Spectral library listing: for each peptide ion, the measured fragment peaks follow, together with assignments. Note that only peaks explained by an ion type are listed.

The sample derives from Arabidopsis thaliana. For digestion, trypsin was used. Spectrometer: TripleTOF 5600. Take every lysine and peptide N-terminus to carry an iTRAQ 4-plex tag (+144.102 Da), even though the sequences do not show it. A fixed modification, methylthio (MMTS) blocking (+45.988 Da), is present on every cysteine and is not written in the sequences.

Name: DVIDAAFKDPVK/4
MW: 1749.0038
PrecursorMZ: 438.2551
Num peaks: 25
244.170 13 y3²⁺
260.132 73 b1
291.212 87 y1
331.208 17 a2
359.198 44 b2
388.231 27 internal KD
390.278 27 y2
420.273 10 internal FK
444.293 8 a3
472.289 35 b3
487.335 100 y3
491.306 7 internal AFK
511.319 63 y6²⁺
535.295 17 internal FKD
582.351 14 y8²⁺
587.316 85 b4
602.360 6 y4
632.355 16 b9²⁺
639.865 6 y9²⁺
640.352 9 b5-H2O
658.353 73 b5
711.386 10 b6-H2O
729.390 20 b6
1092.663 31 y7
1749.997 62 parent
Probability: 0.99

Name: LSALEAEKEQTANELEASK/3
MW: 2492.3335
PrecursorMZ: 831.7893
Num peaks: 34
345.222 30 b2
378.243 74 y2
398.246 14 b3-H2O
416.260 100 b3
449.283 72 y3
529.346 45 b4
531.290 13 internal EKE
578.317 38 y4
602.323 16 internal EAEK
630.352 15 b9²⁺
658.391 45 b5
659.345 13 internal EKEQ
691.413 32 y5
694.397 19 b10²⁺
729.440 15 b6
744.910 18 b11²⁺
771.431 14 b12-H2O²⁺
780.430 16 b12²⁺
802.432 14 y6-H2O
820.447 19 y6
825.787 18 parent-H2O³⁺
826.109 29 parent-NH3³⁺
837.451 19 b13²⁺
858.485 14 b7
901.974 22 b14²⁺
918.487 26 y14²⁺
934.510 27 y7
1005.537 29 y8
1039.553 18 y16²⁺
1106.575 27 y9
1118.570 18 y18²⁺
1234.653 14 y10
1470.808 14 b11-H2O
1965.040 23 y15
Probability: 0.99

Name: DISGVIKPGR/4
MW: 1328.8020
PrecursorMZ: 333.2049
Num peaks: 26
260.131 61 b1
301.194 100 y4²⁺
312.160 17 y3-NH3
329.189 81 y3
345.220 10 a2
370.256 4 internal KP
373.215 27 b2
427.277 3 y7-NH3²⁺
432.251 2 a3
442.236 21 b3-H2O
460.249 11 b3
499.259 26 b4-H2O
517.271 78 b4
542.372 3 internal GVIK
588.346 5 a5
598.327 3 b5-H2O
601.386 3 y4
616.341 38 b5
714.480 2 y5
729.425 3 b6
813.534 11 y6
870.559 39 y7
939.576 3 y8-H2O
957.590 3 y8
1001.617 4 b7
1329.794 54 parent
Probability: 0.99

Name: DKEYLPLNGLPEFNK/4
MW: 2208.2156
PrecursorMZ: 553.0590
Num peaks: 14
120.078 29 immonium F
260.135 12 b1
382.208 15 internal PLNG
405.250 37 y2
469.258 37 b5²⁺
633.377 18 a3
661.377 22 b3
681.365 30 y4
716.405 29 b10²⁺
778.433 78 y5
824.446 29 b4
903.006 6 b13²⁺
1147.665 6 b7
1318.733 100 b9
Probability: 0.99